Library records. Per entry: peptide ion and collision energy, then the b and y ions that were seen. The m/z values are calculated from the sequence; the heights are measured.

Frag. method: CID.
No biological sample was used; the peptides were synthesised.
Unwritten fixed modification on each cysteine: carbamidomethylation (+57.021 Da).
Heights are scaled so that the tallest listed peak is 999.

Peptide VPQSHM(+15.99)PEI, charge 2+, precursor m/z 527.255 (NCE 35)
197.128/30[b2+] 261.145/14[y2+] 275.143/5[b5++]
325.187/23[b3+] 348.660/18[b6++] 358.197/221[y3+]
365.165/3[y6++] 397.187/27[b7++] 412.219/254[b4+]
429.195/124[y7++] 461.708/717[b8++] 477.721/999[y8++]
505.233/159[y4+] 549.278/82[b5+] 642.292/20[y5+]
696.313/262[b6+] 729.324/67[y6+] 793.366/19[b7+]
857.382/93[y7+] 922.409/28[b8+] 954.435/12[y8+]

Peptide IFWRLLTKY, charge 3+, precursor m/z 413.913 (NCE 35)
182.081/13[y1+] 206.116/1[y3++] 261.160/143[b2+]
302.174/11[b4++] 310.176/3[y2+] 358.716/15[b5++]
397.250/15[y6++] 447.239/1[b3+] 490.290/999[y7++]
524.308/12[y4+] 529.829/4[b8++] 563.824/413[y8++]
603.340/4[b4+] 637.392/6[y5+] 716.424/6[b5+]
793.493/1[y6+] 829.508/2[b6+] 930.556/1[b7+]

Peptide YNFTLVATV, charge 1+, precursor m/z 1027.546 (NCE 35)
389.239/12[y4+] 425.182/24[b3+] 502.324/56[y5+]
526.230/36[b4+] 603.371/49[y6+] 639.314/354[b5+]
738.382/719[b6+] 750.440/47[y7+] 809.419/835[b7+]
864.483/67[y8+] 910.467/999[b8+]

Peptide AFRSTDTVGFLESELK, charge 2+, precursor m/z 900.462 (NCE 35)
260.197/9[y2+] 375.214/27[b3+] 389.239/13[y3+]
462.246/21[b4+] 468.233/22[b9++] 476.271/68[y4+]
511.282/27[y9++] 563.294/19[b5+] 598.309/24[b11++]
605.314/28[y5+] 619.319/33[y11++] 662.830/39[b12++]
678.321/222[b6+] 706.346/42[b13++] 713.359/62[y13++]
718.398/84[y6+] 770.868/116[b14++] 779.368/116[b7+]
791.410/67[y14++] 827.410/250[b15++] 865.467/261[y7+]
878.437/999[b8+] 922.488/104[y8+] 935.458/27[b9+]
1021.556/63[y9+] 1082.526/122[b10+] 1122.604/256[y10+]
1195.611/95[b11+] 1237.631/42[y11+] 1324.653/155[b12+]
1338.679/30[y12+] 1411.685/56[b13+] 1425.711/42[y13+]
1540.728/140[b14+] 1581.812/6[y14+] 1653.812/91[b15+]

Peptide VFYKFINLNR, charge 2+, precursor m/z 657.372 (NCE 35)
247.144/142[b2+] 289.162/31[y2+] 315.190/1[y5++]
343.189/4[b5++] 402.246/55[y3+] 410.207/77[b3+]
452.772/91[y7++] 456.753/1[b7++] 513.295/7[b8++]
516.289/221[y4+] 534.303/426[y8++] 538.302/50[b4+]
570.316/15[b9++] 607.838/184[y9++] 629.373/419[y5+]
685.371/106[b5+] 776.441/999[y6+] 798.455/98[b6+]
904.536/260[y7+] 912.498/21[b7+] 1025.582/23[b8+]
1067.600/171[y8+] 1139.625/20[b9+] 1214.668/6[y9+]

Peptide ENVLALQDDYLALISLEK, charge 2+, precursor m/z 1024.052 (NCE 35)
343.161/45[b3+] 389.239/55[y3+] 456.245/84[b4+]
476.271/719[y4+] 525.316/20[y9++] 527.282/153[b5+]
589.356/325[y5+] 640.343/261[y11++] 640.366/261[b6+]
702.440/399[y6+] 768.425/103[b7+] 773.477/446[y7+]
796.432/77[y14++] 852.975/114[y15++] 883.452/111[b8+]
886.561/275[y8+] 902.509/171[y16++] 959.530/123[y17++]
998.479/116[b9+] 1049.624/153[y9+] 1161.542/102[b10+]
1164.651/250[y10+] 1274.626/171[b11+] 1279.678/679[y11+]
1345.663/114[b12+] 1407.737/999[y12+] 1458.747/230[b13+]
1520.821/718[y13+] 1571.832/428[b14+] 1591.858/479[y14+]
1658.864/81[b15+] 1704.942/138[y15+] 1771.948/33[b16+]
1804.010/42[y16+] 1900.990/35[b17+]

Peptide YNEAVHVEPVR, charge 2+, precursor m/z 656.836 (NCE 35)
274.187/3[y2+] 278.114/92[b2+] 300.179/7[y5++]
368.709/69[y6++] 371.240/268[y3+] 407.156/78[b3+]
407.198/78[b7++] 418.243/22[y7++] 453.761/51[y8++]
471.719/7[b8++] 478.193/120[b4+] 500.283/311[y4+]
518.283/123[y9++] 520.246/9[b9++] 569.780/1[b10++]
575.304/100[y10++] 577.262/104[b5+] 599.351/310[y5+]
714.321/189[b6+] 736.410/999[y6+] 813.389/268[b7+]
835.478/302[y7+] 906.516/177[y8+] 942.432/251[b8+]
1035.558/96[y9+] 1039.484/6[b9+] 1138.553/74[b10+]
1149.601/9[y10+]

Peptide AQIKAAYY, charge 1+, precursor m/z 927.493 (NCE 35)
313.187/70[b3+] 345.145/4[y2+] 416.182/12[y3+]
441.282/51[b4+] 487.219/6[y4+] 512.319/199[b5+]
583.356/396[b6+] 615.314/147[y5+] 728.398/196[y6+]
746.420/999[b7+] 856.456/4[y7+]

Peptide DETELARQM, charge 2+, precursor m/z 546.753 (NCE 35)
245.077/270[b2+] 253.131/26[y4++] 278.117/218[y2+]
309.673/5[y5++] 346.124/165[b3+] 374.195/12[y6++]
408.198/31[b7++] 424.718/272[y7++] 434.218/872[y3+]
472.228/308[b8++] 475.167/252[b4+] 489.240/53[y8++]
505.255/999[y4+] 588.251/422[b5+] 618.339/628[y5+]
659.288/476[b6+] 747.382/275[y6+] 815.389/611[b7+]
848.429/411[y7+] 943.448/361[b8+] 977.472/1[y8+]

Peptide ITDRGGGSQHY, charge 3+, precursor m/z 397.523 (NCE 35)
160.074/1[y2++] 182.081/11[y1+] 215.139/59[b2+]
224.103/1[y3++] 243.637/1[b4++] 267.619/3[y4++]
272.148/1[b5++] 296.130/3[y5++] 300.659/2[b6++]
319.140/7[y2+] 329.169/1[b7++] 330.166/1[b3+]
353.151/1[y7++] 372.685/2[b8++] 431.202/23[y8++]
436.715/2[b9++] 447.199/3[y3+] 486.267/1[b4+]
488.715/602[y9++] 505.244/31[b10++] 534.231/3[y4+]
539.239/999[y10++] 543.289/1[b5+] 591.252/3[y5+]
600.310/2[b6+] 648.274/1[y6+] 657.331/1[b7+]
705.295/2[y7+] 744.363/1[b8+] 872.422/2[b9+]

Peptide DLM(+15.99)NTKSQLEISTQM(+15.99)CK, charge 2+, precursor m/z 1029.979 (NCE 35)
307.143/29[y2+] 376.154/29[b3+] 454.179/77[y3+]
490.197/33[b4+] 524.261/7[b9++] 563.268/17[y9++]
582.237/95[y4+] 591.244/175[b5+] 627.297/20[y10++]
645.324/14[b11++] 683.285/143[y5+] 719.339/37[b6+]
734.860/92[y12++] 770.317/875[y6+] 785.384/70[y13++]
803.393/30[b14++] 806.371/69[b7+] 842.406/114[y14++]
876.911/21[b15++] 883.401/726[y7+] 915.923/301[y15++]
934.430/98[b8+] 956.926/168[b16++] 972.465/699[y16++]
1012.444/999[y8+] 1047.514/135[b9+] 1125.528/304[y9+]
1176.557/239[b10+] 1253.586/144[y10+] 1289.641/486[b11+]
1340.618/674[y11+] 1376.673/73[b12+] 1468.713/202[y12+]
1477.720/47[b13+] 1569.761/76[y13+] 1605.779/65[b14+]
1683.804/46[y14+] 1752.814/31[b15+] 1830.839/6[y15+]
1912.845/4[b16+]

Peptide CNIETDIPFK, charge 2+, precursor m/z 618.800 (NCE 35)
275.081/244[b2+] 294.181/42[y2+] 310.176/3[y5++]
388.165/305[b3+] 391.234/999[y3+] 425.221/19[y7++]
481.763/40[y8++] 504.318/415[y4+] 517.208/124[b4+]
720.393/365[y6+] 733.282/211[b6+] 846.366/332[b7+]
849.435/644[y7+] 943.419/16[b8+] 962.519/358[y8+]
1076.562/13[y9+] 1090.487/51[b9+]

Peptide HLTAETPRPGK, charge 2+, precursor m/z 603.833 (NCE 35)
204.134/2[y2+] 251.150/470[b2+] 301.187/35[y3+]
327.166/3[b6++] 328.198/4[y6++] 352.198/61[b3+]
423.235/30[b4+] 428.238/8[y8++] 453.743/14[b8++]
457.288/21[y4+] 478.762/5[y9++] 502.270/7[b9++]
530.780/117[b10++] 535.304/115[y10++] 552.278/143[b5+]
554.341/128[y5+] 653.325/61[b6+] 655.389/150[y6+]
750.378/2[b7+] 784.431/88[y7+] 855.468/199[y8+]
906.479/48[b8+] 956.516/999[y9+] 1003.532/17[b9+]
1060.553/14[b10+] 1069.600/76[y10+]

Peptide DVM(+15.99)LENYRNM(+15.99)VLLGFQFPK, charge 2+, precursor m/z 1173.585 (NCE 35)
362.138/81[b3+] 391.234/104[y3+] 604.265/52[b5+]
655.352/147[y11++] 666.361/178[y5+] 699.313/15[b11++]
718.308/19[b6+] 723.382/466[y6+] 755.855/76[b12++]
812.397/153[b13++] 814.935/73[y13++] 836.466/108[y7+]
840.908/117[b14++] 871.956/329[y14++] 881.371/64[b7+]
914.442/28[b15++] 949.551/151[y8+] 978.471/85[b16++]
1048.619/295[y9+] 1052.005/340[b17++] 1066.537/568[y17++]
1100.532/490[b18++] 1116.071/687[y18++] 1151.515/999[b9+]
1195.654/81[y10+] 1298.550/109[b10+] 1309.697/57[y11+]
1397.619/233[b11+] 1510.703/89[b12+] 1623.787/500[b13+]
1628.862/30[y13+] 1680.808/60[b14+] 1742.905/43[y14+]
1827.877/174[b15+] 1955.935/71[b16+]